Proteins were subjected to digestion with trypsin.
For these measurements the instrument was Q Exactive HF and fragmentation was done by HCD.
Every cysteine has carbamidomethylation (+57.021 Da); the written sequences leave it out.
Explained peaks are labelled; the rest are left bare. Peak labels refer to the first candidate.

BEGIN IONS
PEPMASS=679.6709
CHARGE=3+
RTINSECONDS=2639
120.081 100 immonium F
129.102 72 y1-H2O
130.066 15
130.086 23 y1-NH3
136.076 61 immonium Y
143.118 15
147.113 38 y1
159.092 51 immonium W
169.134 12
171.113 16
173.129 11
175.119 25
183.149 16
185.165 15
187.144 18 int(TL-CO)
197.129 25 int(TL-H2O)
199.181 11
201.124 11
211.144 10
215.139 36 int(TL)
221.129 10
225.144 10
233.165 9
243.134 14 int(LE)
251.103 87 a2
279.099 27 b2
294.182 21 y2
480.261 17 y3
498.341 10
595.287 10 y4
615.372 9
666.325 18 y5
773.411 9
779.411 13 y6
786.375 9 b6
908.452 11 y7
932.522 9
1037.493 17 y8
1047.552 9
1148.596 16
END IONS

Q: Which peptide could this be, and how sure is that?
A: DYLKEHTLEELADWFK
Estimated confidence: almost certain, 99%
Next best: none

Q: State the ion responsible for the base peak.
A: mz=120.081; ion=immonium F; description=the immonium ion of phenylalanine